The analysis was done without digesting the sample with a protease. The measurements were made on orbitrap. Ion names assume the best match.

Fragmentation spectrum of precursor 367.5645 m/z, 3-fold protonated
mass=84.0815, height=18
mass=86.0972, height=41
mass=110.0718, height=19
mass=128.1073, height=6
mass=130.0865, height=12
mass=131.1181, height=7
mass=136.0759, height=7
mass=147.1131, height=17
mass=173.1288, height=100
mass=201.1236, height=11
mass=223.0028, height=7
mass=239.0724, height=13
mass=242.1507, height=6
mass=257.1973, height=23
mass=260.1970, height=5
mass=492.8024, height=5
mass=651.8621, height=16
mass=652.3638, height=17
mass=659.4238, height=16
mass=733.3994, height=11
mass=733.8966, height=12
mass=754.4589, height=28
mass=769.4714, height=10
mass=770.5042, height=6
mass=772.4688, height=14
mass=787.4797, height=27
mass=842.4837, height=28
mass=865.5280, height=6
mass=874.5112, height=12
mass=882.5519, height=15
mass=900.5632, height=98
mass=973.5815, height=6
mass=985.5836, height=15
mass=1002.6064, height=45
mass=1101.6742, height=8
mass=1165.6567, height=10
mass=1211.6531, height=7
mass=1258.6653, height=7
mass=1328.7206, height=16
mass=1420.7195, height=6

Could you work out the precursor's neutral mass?
Result 1099.672 Da; calc: (m/z − 1.00728) × 3.

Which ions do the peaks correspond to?
147.11: y1 +K; 659.42: y5; 787.48: y6 +Q; 900.56: y7 +L; 201.12: b2 +SI; 130.09: y1-NH3; 257.20: y2-H2O; 769.47: y6-H2O; 882.55: y7-H2O; 173.13: a2; 242.15: int LQ; 84.08: imm. K-NH3; 86.10: imm. L/I

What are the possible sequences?
SILQERVKK (prob. 99%)